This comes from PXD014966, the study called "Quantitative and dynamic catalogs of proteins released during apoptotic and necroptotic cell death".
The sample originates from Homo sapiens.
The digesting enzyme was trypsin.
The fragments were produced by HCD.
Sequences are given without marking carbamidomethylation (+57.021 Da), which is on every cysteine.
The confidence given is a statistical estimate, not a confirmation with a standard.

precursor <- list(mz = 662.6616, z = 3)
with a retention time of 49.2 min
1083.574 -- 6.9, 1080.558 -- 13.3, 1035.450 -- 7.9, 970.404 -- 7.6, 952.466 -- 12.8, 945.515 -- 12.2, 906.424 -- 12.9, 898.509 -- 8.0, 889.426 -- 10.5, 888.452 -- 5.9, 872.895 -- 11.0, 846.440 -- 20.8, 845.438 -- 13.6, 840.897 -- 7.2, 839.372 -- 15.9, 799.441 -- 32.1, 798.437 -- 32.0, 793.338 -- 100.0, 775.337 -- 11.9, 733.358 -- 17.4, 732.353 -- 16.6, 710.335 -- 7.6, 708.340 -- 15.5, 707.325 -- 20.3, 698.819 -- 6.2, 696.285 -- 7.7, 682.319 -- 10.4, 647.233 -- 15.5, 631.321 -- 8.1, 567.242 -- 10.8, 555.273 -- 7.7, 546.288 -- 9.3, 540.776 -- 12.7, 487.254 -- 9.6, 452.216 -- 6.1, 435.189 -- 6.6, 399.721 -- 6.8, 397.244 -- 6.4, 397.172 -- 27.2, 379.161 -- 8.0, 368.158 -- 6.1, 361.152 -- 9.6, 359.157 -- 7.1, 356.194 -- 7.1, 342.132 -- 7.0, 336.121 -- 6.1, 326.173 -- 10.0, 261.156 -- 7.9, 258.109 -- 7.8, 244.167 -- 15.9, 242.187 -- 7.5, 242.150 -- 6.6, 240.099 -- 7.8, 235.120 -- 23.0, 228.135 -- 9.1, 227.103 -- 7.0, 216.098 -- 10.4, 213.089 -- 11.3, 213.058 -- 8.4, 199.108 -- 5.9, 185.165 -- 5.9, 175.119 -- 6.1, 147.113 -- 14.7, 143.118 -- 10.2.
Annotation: y1 +K 147.113 | y3 +W[Trp->Kynurenin]D 452.216 | y4 +D 567.242 | y5 +E 696.285 | y6 +P 793.338 | y6++ 397.172 | y7 +L 906.424 | y14++ 872.895 | b2 +IK 242.187 | b9 1080.558 | b9++ 540.776 | y3-NH3 435.189 | y14-CH4SO++ 840.897 | internal-PED 342.132 | internal-PEDW[Trp->Kynurenin]D 647.233 | internal-PHLM[Oxidation]SQ 710.335
Possible sequences:
* IKPHLM[Oxidation]SQELPEDW[Trp->Kynurenin]DK (0.85)
Molecular formula: C87H136N22O29S | Share of listed intensity explained: 34% | Bonds covered: 7 of 15 | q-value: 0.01 | Taxon: Homo sapiens | Observed mass: 1984.963 Da | Order not fixed by the main ion series: I1-K2, P3-E9, W14-D15